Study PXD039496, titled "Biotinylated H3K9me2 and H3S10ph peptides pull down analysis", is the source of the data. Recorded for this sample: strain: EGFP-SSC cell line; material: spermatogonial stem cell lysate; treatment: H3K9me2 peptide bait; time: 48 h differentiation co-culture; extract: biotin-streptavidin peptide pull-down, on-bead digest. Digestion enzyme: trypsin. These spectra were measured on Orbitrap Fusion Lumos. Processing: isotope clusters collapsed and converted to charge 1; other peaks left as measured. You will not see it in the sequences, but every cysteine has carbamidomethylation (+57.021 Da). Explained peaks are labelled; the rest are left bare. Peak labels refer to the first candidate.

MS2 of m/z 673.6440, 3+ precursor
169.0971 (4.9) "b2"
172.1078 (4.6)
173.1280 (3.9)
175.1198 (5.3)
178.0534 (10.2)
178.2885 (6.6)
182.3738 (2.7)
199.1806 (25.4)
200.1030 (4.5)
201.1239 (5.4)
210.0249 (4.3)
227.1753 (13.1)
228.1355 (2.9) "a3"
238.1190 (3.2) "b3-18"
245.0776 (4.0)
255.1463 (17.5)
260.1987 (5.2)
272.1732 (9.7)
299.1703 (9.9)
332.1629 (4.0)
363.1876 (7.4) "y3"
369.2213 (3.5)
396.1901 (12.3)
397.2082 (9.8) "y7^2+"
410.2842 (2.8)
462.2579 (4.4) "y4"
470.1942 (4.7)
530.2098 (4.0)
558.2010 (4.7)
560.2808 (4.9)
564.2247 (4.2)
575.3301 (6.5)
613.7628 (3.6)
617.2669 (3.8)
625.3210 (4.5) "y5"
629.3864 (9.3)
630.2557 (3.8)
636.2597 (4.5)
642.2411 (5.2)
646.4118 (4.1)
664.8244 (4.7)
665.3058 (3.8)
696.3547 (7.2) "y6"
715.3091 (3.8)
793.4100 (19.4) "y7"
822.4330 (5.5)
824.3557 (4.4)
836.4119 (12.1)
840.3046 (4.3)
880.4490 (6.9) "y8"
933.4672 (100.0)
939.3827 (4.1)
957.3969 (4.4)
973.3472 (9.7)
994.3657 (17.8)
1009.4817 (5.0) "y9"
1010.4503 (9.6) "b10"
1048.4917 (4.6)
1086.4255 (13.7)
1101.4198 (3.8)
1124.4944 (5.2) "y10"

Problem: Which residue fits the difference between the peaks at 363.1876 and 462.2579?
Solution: For a gap of 99.0703, the match is valine (V), with residue mass 99.0684.

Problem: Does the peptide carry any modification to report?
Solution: No, none to report.

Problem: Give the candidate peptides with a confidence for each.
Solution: APSLPNDEADESPAYVSEK 99%